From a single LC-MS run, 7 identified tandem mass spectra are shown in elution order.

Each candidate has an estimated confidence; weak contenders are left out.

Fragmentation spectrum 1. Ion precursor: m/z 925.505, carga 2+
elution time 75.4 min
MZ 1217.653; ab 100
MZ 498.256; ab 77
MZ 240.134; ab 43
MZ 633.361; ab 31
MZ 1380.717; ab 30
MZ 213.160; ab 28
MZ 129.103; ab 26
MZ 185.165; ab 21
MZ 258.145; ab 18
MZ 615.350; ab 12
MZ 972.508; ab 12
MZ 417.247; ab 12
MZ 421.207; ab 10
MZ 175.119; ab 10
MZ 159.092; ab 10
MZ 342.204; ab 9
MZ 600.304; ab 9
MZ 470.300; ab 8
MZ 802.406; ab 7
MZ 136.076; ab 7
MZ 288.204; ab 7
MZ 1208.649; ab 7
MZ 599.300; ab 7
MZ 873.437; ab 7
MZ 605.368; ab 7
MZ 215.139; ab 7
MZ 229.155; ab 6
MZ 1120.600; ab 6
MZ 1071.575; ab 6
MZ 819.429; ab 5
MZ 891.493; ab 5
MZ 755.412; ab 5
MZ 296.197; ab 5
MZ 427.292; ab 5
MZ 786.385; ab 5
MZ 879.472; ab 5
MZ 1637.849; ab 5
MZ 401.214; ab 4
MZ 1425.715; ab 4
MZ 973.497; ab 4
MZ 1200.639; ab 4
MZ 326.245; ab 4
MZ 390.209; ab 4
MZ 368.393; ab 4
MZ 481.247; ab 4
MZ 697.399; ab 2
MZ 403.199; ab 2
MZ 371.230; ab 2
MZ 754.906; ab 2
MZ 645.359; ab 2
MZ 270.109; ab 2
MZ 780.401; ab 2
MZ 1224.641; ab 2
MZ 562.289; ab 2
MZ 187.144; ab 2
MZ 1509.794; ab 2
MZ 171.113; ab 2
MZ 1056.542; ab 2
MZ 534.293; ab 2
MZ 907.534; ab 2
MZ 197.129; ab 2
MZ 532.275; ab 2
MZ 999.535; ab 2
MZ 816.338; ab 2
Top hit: VIEKYPTQFVIDELR
Chance of being right: 0.99
Annotation:
136.076: imm. Y
175.119: y1+
185.165: a2+
213.160: b2+
240.134: internal-EK-H2O
258.145: internal-EK
288.204: y2+
342.204: b3+
371.230: internal-IEK
403.199: internal-EKY-H2O
417.247: y3+
421.207: internal-EKY
470.300: b4+
532.275: y4+
534.293: internal-IEKY
605.368: a5+
615.350: b5-H2O+
633.361: b5+
645.359: y5+
754.906: y12++
819.429: y13++
891.493: y7+
1120.600: y9+
1200.639: y10-NH3+
1217.653: y10+
1380.717: y11+
1637.849: y13+

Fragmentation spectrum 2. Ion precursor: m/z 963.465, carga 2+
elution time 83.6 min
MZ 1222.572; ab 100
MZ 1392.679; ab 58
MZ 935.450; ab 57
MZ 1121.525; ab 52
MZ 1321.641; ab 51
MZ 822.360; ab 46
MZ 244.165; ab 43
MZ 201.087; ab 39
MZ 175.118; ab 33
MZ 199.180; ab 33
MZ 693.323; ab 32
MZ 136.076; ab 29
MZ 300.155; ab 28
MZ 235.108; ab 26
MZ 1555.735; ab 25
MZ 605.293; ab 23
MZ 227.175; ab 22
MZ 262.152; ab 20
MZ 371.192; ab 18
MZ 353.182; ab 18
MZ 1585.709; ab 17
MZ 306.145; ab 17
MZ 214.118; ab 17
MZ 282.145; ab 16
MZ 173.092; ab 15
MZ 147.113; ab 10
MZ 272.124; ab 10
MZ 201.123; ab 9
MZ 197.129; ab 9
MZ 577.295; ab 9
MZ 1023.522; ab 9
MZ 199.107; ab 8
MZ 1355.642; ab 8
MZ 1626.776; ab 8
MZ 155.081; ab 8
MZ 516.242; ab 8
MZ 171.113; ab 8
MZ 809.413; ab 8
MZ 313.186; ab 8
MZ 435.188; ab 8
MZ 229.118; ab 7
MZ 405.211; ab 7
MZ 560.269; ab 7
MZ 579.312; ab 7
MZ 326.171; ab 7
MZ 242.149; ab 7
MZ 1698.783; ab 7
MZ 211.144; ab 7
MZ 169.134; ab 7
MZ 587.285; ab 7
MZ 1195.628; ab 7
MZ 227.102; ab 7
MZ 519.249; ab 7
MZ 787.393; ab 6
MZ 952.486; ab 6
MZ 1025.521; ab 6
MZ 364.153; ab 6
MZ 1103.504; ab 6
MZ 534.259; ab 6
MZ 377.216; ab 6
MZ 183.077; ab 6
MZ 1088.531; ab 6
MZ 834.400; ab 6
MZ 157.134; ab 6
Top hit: EAVAYAVTWLESSQESR
Chance of being right: 0.99
Annotation:
136.076: imm. Y
171.113: internal-AV
173.092: a2+
175.118: y1+
183.077: b2-H2O+
201.087: b2+
201.123: internal-VT
235.108: internal-AY
242.149: internal-AVA
262.152: y2+
282.145: b3-H2O+
300.155: b3+
306.145: internal-AYA
353.182: b4-H2O+
371.192: b4+
405.211: internal-AVAY
516.242: b5-H2O+
519.249: y4+
534.259: b5+
577.295: a6+
587.285: b6-H2O+
605.293: b6+
693.323: y6+
787.393: b8-H2O+
822.360: y7+
935.450: y8+
1103.504: y9-H2O+
1121.525: y9+
1222.572: y10+
1321.641: y11+
1392.679: y12+
1555.735: y13+
1626.776: y14+

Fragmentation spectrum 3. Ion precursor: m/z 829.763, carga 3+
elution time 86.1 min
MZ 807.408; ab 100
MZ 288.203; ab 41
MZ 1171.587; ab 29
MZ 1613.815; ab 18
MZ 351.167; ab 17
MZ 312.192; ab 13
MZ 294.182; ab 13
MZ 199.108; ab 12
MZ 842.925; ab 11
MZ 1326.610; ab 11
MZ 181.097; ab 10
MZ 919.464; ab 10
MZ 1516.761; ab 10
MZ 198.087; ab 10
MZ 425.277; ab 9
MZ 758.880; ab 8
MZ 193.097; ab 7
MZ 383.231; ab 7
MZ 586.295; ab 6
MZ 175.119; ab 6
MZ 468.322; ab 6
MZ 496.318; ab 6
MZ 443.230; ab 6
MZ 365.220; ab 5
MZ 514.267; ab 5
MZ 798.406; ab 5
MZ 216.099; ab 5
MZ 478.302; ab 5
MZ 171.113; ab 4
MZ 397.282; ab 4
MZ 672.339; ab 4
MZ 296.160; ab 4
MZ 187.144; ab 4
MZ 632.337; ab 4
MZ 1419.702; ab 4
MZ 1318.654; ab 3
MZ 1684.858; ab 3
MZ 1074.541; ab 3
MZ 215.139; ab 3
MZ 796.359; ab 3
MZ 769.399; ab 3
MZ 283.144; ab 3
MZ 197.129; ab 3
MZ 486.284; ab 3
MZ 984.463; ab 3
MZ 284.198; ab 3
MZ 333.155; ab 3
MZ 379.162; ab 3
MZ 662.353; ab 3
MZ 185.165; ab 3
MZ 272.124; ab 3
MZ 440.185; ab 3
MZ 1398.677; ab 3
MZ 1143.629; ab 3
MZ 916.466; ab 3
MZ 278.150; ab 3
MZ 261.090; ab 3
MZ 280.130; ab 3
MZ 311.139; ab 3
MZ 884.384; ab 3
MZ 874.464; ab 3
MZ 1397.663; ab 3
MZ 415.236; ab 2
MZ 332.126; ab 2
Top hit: ASGYPTIIAPPTFPASFHSAADLR
Chance of being right: 0.99
Annotation:
171.113: internal-PT-CO
175.119: y1+
181.097: internal-PT-H2O
187.144: internal-TI-CO
197.129: internal-TI-H2O
198.087: b3-H2O+
199.108: internal-PT
215.139: internal-TI
216.099: b3+
278.150: internal-PPT-H2O
288.203: y2+
294.182: internal-PTI-H2O
296.160: internal-PPT
312.192: internal-PTI
351.167: a4+
379.162: b4+
425.277: internal-PTII
443.230: internal-PPTF
514.267: internal-PTFPA
586.295: y11++
632.337: y6+
672.339: b7-H2O+
758.880: y14++
769.399: y7+
798.406: y15-H2O++
807.408: y15++
842.925: y16++
874.464: b9+
916.466: y8+
919.464: b18-H2O++
1074.541: y10+
1171.587: y11+
1318.654: y12+
1419.702: y13+
1516.761: y14+
1613.815: y15+
1684.858: y16+

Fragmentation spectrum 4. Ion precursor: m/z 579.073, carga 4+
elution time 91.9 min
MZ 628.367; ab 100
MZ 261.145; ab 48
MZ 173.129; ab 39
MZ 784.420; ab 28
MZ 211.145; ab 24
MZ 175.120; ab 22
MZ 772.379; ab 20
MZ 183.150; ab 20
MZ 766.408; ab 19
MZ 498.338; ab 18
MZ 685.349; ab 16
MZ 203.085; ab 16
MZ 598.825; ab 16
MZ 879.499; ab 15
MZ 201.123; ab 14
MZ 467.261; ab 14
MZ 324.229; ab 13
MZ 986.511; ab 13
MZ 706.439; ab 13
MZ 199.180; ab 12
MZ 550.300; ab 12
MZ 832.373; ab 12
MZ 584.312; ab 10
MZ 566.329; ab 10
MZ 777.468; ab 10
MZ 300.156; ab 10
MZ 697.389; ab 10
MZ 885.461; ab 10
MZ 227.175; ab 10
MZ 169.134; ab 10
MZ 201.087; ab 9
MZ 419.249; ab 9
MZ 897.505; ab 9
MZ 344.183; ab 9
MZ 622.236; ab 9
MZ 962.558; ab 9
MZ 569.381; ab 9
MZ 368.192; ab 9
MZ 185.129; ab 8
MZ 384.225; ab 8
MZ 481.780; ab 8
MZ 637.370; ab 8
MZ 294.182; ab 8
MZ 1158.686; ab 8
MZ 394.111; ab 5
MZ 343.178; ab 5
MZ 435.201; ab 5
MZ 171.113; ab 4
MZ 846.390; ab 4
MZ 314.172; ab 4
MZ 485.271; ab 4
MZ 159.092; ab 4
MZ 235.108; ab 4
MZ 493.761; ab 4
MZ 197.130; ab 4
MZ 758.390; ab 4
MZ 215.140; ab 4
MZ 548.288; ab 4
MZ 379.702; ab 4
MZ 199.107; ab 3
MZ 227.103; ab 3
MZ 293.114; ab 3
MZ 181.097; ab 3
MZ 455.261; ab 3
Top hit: YEDDVPLLIPPVNAAHAPLIR
Chance of being right: 0.99
Annotation:
175.120: y1+
293.114: b2+
294.182: internal-PPV
324.229: internal-PLL
419.249: y12+++
481.780: y9++
498.338: y4+
550.300: internal-PPVNAA
569.381: y5+
622.236: b5+
628.367: y12++
706.439: y6+
777.468: y7+
832.373: b7+
962.558: y9+
1158.686: y11+

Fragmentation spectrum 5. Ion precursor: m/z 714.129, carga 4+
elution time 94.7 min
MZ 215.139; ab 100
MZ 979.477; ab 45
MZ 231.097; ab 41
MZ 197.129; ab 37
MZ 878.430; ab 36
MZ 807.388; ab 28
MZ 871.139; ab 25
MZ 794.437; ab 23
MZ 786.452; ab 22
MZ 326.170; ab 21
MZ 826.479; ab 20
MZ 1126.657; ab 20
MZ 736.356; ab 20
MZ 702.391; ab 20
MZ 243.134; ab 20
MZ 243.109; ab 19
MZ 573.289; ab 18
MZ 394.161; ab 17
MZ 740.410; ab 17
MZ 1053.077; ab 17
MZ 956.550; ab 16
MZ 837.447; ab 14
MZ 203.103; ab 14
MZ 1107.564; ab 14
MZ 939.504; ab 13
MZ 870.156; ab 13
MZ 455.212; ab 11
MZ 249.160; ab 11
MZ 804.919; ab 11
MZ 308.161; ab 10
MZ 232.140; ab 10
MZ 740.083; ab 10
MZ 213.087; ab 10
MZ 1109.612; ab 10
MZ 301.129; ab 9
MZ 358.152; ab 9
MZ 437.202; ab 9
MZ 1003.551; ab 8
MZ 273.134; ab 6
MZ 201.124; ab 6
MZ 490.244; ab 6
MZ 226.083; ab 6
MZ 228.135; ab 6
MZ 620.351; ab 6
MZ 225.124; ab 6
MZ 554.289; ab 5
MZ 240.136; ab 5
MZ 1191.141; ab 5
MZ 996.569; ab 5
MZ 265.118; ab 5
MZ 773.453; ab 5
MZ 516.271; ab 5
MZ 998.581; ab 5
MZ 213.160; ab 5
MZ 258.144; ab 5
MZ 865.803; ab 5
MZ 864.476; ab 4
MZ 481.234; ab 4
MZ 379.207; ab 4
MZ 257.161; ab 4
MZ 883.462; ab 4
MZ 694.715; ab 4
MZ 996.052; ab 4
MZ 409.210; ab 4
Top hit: EITEYLNLLRPIYQKTAAYGHFGR
Chance of being right: 0.99
Annotation:
203.103: internal-TE-CO
213.087: internal-TE-H2O
215.139: a2+
225.124: b2-H2O+
228.135: internal-LN
231.097: internal-TE
232.140: y2+
243.134: b2+
257.161: internal-QK
326.170: b3-H2O+
358.152: internal-YGH
379.207: y3+
394.161: internal-TEY
455.212: b4-H2O+
481.234: y9-H2O++
490.244: y9++
516.271: y4+
554.289: y10++
573.289: y5+
702.391: y18+++
736.356: y6+
740.083: y19+++
794.437: y20+++
804.919: y14++
807.388: y7+
837.447: y21+++
871.139: y22+++
878.430: y8+
939.504: y16++
979.477: y9+
996.052: y17++
1053.077: y18++
1107.564: y10+
1109.612: y19++
1191.141: y20++

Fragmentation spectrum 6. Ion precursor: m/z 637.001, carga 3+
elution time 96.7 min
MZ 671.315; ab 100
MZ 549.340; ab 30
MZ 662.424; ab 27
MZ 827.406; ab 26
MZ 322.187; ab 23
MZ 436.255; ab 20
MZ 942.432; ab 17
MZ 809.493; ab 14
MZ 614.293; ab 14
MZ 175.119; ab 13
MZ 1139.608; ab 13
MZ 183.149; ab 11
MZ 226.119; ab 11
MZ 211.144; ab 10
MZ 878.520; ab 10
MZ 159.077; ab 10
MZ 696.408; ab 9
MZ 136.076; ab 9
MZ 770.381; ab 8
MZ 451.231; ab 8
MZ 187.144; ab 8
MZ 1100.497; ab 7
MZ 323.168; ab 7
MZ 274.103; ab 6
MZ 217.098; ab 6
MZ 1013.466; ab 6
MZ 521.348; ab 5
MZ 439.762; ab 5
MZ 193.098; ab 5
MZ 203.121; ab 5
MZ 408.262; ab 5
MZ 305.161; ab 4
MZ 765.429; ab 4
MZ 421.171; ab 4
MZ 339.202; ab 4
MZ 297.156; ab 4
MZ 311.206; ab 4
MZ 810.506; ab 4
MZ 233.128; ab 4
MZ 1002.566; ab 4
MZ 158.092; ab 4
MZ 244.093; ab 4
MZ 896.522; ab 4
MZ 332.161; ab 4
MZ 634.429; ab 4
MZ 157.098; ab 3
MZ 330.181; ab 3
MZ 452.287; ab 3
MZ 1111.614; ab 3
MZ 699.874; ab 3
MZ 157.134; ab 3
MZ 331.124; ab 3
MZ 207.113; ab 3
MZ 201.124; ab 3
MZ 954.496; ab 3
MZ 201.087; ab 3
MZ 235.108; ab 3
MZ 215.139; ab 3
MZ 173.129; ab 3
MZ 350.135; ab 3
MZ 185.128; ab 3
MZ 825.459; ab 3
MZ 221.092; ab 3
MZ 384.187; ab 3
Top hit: IPPGAILFSADGVGYEFR
Chance of being right: 0.99
Annotation:
136.076: imm. Y
157.098: internal-GV
157.134: internal-AI-CO
158.092: y1-NH3+
159.077: internal-SA
175.119: y1+
183.149: a2+
185.128: internal-AI
193.098: internal-GY-CO
207.113: internal-FS-CO
211.144: b2+
217.098: internal-FS-H2O
221.092: internal-GY
226.119: y3++
235.108: internal-FS
244.093: internal-ADG
274.103: internal-SAD
305.161: y2-NH3+
322.187: y2+
331.124: internal-SADG
339.202: internal-PGAI
350.135: internal-GYE
408.262: a5+
421.171: internal-FSAD
436.255: b5+
451.231: y3+
452.287: internal-PGAIL
521.348: a6+
549.340: b6+
614.293: y4+
634.429: a7+
662.424: b7+
671.315: y5+
770.381: y6+
809.493: b8+
827.406: y7+
878.520: b9-H2O+
896.522: b9+
942.432: y8+
1013.466: y9+
1100.497: y10+
1111.614: a12+
1139.608: b12+

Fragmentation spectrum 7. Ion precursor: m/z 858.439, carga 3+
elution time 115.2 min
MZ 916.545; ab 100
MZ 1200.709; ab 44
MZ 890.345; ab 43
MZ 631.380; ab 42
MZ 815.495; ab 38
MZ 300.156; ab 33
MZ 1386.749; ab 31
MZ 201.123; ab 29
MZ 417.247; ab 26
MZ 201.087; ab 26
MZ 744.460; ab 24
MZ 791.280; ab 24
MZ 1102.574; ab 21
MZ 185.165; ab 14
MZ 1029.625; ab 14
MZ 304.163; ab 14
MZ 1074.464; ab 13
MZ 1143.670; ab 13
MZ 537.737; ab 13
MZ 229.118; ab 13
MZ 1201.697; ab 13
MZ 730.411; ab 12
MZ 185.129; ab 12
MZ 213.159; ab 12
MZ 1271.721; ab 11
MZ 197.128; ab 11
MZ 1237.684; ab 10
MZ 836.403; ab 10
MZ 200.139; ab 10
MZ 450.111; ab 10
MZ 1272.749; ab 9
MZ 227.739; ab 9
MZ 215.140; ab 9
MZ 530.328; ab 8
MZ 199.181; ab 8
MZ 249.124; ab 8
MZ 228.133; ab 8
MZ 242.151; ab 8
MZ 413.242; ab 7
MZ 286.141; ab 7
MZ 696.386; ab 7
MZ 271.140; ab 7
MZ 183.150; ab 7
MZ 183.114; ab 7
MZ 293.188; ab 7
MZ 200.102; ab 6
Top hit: AAQC(cam)C(cam)EAVLALDAGNLTALTLLER
Chance of being right: 0.99
Annotation:
185.129: internal-LA
185.165: internal-VL-CO
197.128: internal-LT-H2O
200.102: internal-AQ
200.139: internal-NL-CO
201.087: internal-EA
201.123: internal-LD-CO
213.159: internal-VL
215.140: internal-LT
228.133: internal-NL
229.118: internal-LD
271.140: b3+
300.156: internal-EAV
304.163: y2+
413.242: internal-EAVL
417.247: y3+
450.111: internal-C(cam)C(cam)E
530.328: y4+
631.380: y5+
744.460: y6+
791.280: b7+
815.495: y7+
890.345: b8+
916.545: y8+
1029.625: y9+
1074.464: b10+
1143.670: y10+
1200.709: y11+
1271.721: y12+
1386.749: y13+

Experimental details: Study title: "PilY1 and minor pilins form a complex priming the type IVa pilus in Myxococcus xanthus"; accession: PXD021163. The biological material was derived from Myxococcus xanthus DK 1622. Sample conditions: strain: DK1622 derivative. Protease: trypsin. MS instrument: Q Exactive.